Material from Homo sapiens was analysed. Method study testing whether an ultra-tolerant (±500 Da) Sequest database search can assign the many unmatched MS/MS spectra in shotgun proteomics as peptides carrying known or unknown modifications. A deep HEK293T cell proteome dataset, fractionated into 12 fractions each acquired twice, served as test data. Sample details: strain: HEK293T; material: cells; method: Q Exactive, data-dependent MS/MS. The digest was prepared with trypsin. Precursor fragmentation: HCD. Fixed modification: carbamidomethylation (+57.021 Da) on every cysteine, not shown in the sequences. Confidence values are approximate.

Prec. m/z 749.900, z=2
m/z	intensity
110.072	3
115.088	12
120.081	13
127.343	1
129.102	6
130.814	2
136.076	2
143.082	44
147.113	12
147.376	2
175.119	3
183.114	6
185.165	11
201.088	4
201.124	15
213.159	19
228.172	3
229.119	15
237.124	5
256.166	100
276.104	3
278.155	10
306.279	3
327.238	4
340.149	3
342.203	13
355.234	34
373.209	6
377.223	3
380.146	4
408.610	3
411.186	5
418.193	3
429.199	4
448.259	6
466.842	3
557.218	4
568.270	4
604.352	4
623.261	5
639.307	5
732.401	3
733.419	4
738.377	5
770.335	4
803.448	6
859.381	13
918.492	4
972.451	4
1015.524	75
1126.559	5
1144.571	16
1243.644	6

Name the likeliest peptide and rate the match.
[+43.0058]-VLVEPDAGAGVAVMK
Estimated probability: 0.99

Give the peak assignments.
  256.17 b2
  1015.52 y11
  143.08 b1
  355.23 b3
  213.16 internal LV
  1144.57 y12
  229.12 internal VE
  201.12 internal VE-CO
  342.20 internal LVE
  115.09 a1
  147.11 y1
  185.17 internal LV-CO
  278.16 y2
  129.10 y1-H2O
  448.26 y4
  803.45 y9
  1243.64 y13
  1126.56 y12-H2O
  604.35 y6
  327.24 a3
  228.17 a2
  732.40 y8
  377.22 y3

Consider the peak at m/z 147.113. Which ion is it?
Assignment for m/z 147.113: y1, i.e. the last residue (K), charge 1+.

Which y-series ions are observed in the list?
y1, y2, y3, y4, y6, y8, y9, y11, y12 and y13.

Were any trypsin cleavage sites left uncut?
No site was missed.

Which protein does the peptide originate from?
Enoyl-CoA delta isomerase 1, mitochondrial (ECI1, P42126), residues 47 to 61.